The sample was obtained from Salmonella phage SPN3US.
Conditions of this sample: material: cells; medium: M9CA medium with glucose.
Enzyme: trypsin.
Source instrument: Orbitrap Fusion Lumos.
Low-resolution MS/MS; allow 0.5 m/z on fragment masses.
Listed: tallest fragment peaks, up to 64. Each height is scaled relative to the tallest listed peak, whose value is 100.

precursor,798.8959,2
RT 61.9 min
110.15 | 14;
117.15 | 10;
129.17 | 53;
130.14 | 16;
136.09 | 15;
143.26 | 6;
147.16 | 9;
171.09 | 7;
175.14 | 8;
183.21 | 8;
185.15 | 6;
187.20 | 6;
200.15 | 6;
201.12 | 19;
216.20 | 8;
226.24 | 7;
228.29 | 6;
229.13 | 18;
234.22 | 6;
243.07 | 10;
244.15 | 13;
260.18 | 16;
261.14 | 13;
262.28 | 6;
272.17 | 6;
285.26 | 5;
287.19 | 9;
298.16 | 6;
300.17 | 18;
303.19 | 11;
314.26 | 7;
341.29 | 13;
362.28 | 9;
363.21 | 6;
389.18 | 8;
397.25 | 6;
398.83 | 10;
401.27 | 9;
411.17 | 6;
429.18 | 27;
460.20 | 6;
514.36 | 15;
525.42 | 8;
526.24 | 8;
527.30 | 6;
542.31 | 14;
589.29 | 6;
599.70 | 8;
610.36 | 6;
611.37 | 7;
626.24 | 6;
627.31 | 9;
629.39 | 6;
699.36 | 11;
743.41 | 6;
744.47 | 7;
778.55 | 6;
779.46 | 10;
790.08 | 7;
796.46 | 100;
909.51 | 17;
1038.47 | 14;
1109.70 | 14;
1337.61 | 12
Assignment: VC[+57.0215]PMAELPPGIEQR
Certainty: 99%
Modifications: carbamidomethylation on C2 | Formula: C68H113N19O21S2 | Calculated mass: 1595.7800 Da | Matched intensity: 34% | Precursor neutral mass: 1595.777 Da | Order not shown by the fragments: V1-C2, P3-M4, P9-E12
Peak annotations:
- y1, 175.14
- y2, 303.19
- y6, 699.36
- y7, 796.46
- y7²⁺, 398.83
- y8, 909.51
- y9, 1038.47
- y10, 1109.70
- y12, 1337.61
- b2, 260.18
- y2-H2O, 285.26
- y7-H2O, 778.55
- y7-NH3, 779.46
- b2-NH3, 243.07
- a4, 460.20
- precursor-H2O²⁺, 790.08